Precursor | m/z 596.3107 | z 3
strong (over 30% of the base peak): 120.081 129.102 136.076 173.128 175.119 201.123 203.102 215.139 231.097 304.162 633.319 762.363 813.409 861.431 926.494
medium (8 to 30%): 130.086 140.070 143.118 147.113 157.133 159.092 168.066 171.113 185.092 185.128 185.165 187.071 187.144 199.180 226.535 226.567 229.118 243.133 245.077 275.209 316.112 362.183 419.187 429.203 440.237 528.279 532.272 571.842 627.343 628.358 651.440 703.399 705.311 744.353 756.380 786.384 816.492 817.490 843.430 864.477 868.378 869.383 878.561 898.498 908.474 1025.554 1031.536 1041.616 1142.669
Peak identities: 175.119 (y1), 304.162 (y2), 419.187 (y3), 532.272 (y4), 633.319 (y5), 762.363 (y6), 861.431 (y7), 1031.536 (y9), 528.279 (b5), 627.343 (b6), 813.409 (b8), 926.494 (b9), 1025.554 (b10), 744.353 (y6-H2O), 120.081 (b2-H2O^2), 908.474 (b9-H2O), 898.498 (a9), 143.118 (int(GI-CO)), 171.113 (int(GI)), 187.071 (int(EG)), 187.144 (int(TI-CO)), 201.123 (int(VE-CO)), 203.102 (int(ET-CO)), 215.139 (int(TI)), 229.118 (int(VE)), 231.097 (int(ET)), 245.077 (int(DE))
Sequence: KQGDVVEGIVETIDER
Reliability: confident, 99%
PTMs: none
Cleavages seen: 11 of 15
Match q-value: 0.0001
Protein match: (E)-4-hydroxy-3-methyl-but-2-enyl pyrophosphate reductase (Ferpe_1885, H9UEJ1)
Organism: Fervidobacterium pennivorans
Precursor neutral mass: 1785.910 Da

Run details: Material from Fervidobacterium pennivorans DSM 9078 was analysed. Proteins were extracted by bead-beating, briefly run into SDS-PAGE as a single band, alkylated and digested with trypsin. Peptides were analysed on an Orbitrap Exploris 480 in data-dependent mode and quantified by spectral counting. Experimental condition: strain: DSM 9078; genome: CP003260. The proteins underwent trypsin digestion. Spectra from Orbitrap Exploris 480.